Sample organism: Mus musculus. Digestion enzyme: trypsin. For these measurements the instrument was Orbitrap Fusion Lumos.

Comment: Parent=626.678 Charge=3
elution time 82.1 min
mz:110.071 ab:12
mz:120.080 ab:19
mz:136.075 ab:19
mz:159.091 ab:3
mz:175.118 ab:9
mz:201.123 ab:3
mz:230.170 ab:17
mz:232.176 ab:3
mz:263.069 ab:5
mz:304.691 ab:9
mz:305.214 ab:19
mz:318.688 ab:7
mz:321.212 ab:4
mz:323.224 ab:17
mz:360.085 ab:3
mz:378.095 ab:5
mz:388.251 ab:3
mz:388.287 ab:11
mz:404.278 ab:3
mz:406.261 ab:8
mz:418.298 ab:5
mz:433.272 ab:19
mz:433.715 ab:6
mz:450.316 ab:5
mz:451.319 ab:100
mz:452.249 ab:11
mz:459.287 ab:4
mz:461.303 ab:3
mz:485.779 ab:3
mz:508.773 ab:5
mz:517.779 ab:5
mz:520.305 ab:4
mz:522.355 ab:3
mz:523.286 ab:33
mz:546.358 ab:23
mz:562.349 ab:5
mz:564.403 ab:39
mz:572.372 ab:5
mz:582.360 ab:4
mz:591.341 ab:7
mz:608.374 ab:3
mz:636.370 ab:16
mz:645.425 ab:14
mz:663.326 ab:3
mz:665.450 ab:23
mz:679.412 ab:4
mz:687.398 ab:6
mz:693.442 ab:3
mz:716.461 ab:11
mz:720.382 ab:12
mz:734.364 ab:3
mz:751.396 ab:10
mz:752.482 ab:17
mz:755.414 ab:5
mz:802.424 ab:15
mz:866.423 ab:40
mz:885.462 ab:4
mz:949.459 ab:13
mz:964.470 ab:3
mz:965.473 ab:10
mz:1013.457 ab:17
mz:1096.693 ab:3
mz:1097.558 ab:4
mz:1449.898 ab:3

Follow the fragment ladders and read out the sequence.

Taking the precursor at m/z 626.678 with its charge of 3+, we get a neutral mass of 1877.012 Da.

The y ions, taken from the C-terminus, build up from water plus a proton (19.018):
y1 451.319: +432.301 = K(+304.21)
y2 564.403: +113.084 = L/I
y3 665.450: +101.047 = T
y4 752.482: +87.032 = S
Taking the last y ion from MH+ leaves 1125.54 = an unresolved gap

With a proton (1.007) as the starting point, the b ladder from the N-terminus reads:
b1 452.249: +451.242 = M(+15.99) with the terminal +304.21
b2 523.286: +71.037 = A
b3 636.370: +113.084 = L/I
b4 751.396: +115.026 = D
b5 866.423: +115.027 = D
b6 1013.457: +147.034 = M(+15.99)

Across the two ladders, b 1013.457 to the complement of y 752.482: 113.09 = L/I

The peptide matched here is [TMTpro]-M[Oxidation]ALDDM[Oxidation]ISTLK[TMTpro]; its mass is calculated as 1877.014 Da. Caveat: nothing in these steps tells L from I.

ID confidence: near certain, 99%
Fragment matches: 451.319 (y_1), 564.403 (y_2), 665.450 (y_3), 752.482 (y_4), 452.249 (b_1), 523.286 (b_2), 636.370 (b_3), 751.396 (b_4), 866.423 (b_5), 1013.457 (b_6), 459.287 (b_2-CH4SO), 572.372 (b_3-CH4SO), 687.398 (b_4-CH4SO), 802.424 (b_5-CH4SO), 949.459 (b_6-CH4SO), 608.374 (a_3), 201.123 (int(IS)), 263.069 (int(DM[Oxidation])), 378.095 (int(DDM[Oxidation])), 305.214 (intact tag)